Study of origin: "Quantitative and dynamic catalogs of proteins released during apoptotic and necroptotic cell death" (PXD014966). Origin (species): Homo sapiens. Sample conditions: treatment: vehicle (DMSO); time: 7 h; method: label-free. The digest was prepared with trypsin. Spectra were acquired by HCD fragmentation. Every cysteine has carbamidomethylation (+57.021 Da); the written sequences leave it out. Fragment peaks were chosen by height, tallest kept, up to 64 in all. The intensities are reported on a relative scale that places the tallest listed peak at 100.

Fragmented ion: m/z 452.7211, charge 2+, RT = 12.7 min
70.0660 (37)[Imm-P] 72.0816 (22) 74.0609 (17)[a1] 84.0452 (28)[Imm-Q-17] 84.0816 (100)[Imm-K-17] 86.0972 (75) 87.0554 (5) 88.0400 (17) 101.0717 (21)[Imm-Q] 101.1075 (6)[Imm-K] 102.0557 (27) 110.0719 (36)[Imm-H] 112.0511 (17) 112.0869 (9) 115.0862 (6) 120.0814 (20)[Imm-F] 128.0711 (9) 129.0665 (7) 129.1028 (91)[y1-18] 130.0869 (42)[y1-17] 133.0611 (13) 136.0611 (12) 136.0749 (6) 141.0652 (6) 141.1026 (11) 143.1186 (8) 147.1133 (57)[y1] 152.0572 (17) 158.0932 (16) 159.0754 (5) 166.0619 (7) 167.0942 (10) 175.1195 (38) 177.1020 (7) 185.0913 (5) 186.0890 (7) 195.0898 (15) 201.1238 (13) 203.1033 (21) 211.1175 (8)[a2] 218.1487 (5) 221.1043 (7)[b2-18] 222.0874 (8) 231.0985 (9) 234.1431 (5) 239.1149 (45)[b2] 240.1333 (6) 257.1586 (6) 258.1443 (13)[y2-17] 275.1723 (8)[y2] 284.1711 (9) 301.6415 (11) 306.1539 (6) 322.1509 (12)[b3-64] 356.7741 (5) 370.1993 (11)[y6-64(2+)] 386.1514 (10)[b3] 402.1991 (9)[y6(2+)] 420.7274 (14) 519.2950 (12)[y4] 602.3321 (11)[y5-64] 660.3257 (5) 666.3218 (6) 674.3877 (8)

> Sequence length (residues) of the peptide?
Residue count: 7.

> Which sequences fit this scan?
THM(+15.99)PFQK
Probability correct: 99%

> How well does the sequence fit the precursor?
The mass error is +0.4 ppm, as the calculated m/z is 452.7209.